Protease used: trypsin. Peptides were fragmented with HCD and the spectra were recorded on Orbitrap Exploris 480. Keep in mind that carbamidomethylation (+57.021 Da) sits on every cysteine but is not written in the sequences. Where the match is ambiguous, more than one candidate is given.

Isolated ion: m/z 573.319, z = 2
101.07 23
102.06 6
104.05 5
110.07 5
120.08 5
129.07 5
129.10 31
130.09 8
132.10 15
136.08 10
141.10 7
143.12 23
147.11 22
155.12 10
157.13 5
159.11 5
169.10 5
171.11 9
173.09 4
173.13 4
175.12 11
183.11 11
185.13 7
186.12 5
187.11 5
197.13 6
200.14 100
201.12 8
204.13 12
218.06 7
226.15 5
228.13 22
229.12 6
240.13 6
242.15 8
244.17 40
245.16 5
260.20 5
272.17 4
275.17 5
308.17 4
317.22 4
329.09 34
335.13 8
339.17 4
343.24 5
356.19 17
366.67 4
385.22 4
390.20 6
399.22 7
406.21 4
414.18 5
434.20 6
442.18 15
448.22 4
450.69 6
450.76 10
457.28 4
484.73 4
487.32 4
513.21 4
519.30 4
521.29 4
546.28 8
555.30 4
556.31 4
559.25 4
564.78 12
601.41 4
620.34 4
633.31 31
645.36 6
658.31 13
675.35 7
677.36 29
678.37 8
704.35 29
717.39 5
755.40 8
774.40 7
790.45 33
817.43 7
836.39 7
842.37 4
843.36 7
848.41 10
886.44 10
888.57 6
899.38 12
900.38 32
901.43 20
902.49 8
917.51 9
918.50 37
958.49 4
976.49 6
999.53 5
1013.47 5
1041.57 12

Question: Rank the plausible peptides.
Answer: NIQLGYNVPK
Confidence: near certain
Not ruled out: none in contention

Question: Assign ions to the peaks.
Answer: a2 at 200.14, y2 at 244.17, y8 at 918.50, y7 at 790.45, y1-18 at 129.10, y6 at 677.36, immonium Q at 101.07, y1 at 147.11, b2 at 228.13, b3 at 356.19, immonium Y at 136.08, y1-17 at 130.09, int(GYN) at 335.13, int(GYNV) at 434.20, b9 at 999.53, y2-18 at 226.15, y3 at 343.24, int(LGYN) at 448.22, y5 at 620.34, y4 at 457.28, b3-17 at 339.17

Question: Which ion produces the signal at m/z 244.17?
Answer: That's y2 at m/z 244.17, in other words the last 2 residues (PK), charge 1+.

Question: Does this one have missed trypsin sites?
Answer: It has none.